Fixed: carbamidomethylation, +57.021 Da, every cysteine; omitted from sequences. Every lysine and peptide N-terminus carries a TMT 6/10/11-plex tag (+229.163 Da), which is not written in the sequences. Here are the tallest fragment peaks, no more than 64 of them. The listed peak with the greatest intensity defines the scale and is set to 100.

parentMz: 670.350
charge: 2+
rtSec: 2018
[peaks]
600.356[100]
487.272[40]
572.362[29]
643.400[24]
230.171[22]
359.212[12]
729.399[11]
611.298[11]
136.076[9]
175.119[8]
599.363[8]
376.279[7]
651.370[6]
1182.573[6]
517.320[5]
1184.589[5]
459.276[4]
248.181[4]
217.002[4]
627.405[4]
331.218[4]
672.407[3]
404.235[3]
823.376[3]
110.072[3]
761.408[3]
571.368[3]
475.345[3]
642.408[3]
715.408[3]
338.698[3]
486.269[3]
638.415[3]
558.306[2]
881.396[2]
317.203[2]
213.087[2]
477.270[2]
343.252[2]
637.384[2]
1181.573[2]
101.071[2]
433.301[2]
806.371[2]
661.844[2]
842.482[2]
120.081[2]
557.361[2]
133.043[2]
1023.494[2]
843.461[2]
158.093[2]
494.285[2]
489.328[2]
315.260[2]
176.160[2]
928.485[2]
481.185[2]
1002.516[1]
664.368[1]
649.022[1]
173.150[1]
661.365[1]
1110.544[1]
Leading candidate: SSLPDICYR
Confidence: secure
Other contenders: none in contention
PTMs: only the fixed ones | Elemental formula: C55[13C]4H95N14[15N]O18S | Monoisotopic mass: 1338.6805 Da | Explained intensity: 21% | Neutral mass: 1338.685 Da | Specificity: one end was not made by the enzyme
Identified fragments: imm. C(cam) 133.043, imm. Y 136.076, y1-NH3 158.093, y1 175.119, whole tag 230.171, b1 317.203, b2 404.235, y3-NH3 481.185, a3 489.328, b3 517.320, y4 611.298, b5 729.399, y6 823.376, b6 842.482, b7 1002.516, y8 1023.494

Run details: Sample organism: Rattus norvegicus. The sample: material: adenohypophysis; multiplexed conditions: negative control and GnRH (gonadorelin) treated. Enzymatic digestion was performed using trypsin. Instrument and fragmentation method: Q Exactive HF, HCD.